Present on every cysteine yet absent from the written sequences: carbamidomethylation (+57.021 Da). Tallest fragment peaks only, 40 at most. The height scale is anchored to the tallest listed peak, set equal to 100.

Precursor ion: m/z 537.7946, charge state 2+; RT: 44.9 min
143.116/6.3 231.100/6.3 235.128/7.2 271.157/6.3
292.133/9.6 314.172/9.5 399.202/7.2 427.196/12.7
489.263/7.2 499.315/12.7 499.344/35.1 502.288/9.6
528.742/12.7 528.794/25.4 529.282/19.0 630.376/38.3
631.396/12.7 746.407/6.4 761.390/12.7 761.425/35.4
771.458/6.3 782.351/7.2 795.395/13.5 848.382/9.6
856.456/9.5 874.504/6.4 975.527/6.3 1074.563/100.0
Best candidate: EALMMPVRK (99%)
Modified residues: none; Molecular formula: C46H83N13O12S2; Precursor mass error: +1.9 ppm; Matched intensity: 40%; Bond coverage: 4 of 8; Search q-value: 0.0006; Protein: Vacuolar protein-sorting-associated protein 4 (D915_001141, A0A4E0RIW6); Protein positions: 348-356; Taxon: Fasciola hepatica; Measured neutral mass: 1073.575 Da
Assigned peaks: 314.172 is b3 | 427.196 is b4-H2O | 499.344 is y4 | 528.794 is prec-H2O^2 | 529.282 is prec-NH3^2 | 630.376 is y5 | 761.425 is y6 | 874.504 is y7

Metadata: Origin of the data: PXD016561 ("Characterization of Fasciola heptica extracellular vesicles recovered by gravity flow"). The specimen is from Fasciola hepatica. Recorded for this sample: material: extracellular vesicles from excretory-secretory products; time: adult stage, 5 h culture; extract: gravity flow dialysis isolation. Proteolytic enzyme: trypsin.